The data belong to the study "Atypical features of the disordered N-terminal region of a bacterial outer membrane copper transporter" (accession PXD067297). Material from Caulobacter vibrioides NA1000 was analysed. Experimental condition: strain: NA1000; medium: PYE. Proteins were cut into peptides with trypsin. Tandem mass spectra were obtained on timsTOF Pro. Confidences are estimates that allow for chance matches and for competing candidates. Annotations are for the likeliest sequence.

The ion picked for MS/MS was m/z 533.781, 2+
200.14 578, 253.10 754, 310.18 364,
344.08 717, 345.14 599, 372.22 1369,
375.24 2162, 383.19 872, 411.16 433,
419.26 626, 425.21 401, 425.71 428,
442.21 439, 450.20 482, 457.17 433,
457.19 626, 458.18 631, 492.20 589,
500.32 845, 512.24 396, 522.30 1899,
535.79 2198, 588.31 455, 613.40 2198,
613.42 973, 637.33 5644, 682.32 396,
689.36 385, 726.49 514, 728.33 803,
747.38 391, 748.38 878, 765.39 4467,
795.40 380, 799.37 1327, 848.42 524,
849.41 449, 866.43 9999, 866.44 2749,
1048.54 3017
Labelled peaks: 375.24: y3 +ISR; 522.30: y4 +F; 637.33: y5 +D; 765.39: y6 +Q; 383.19: y6^2; 866.43: y7 +T; 747.38: y6-18; 848.42: y7-18; 849.41: y7-17; 425.21: y7-17^2; 345.14: int(TQD)
Match: SITQDFISR
Probability correct: 99%
Formula: C46H75N13O16
Bonds covered: 5 of 8
Species: Caulobacter vibrioides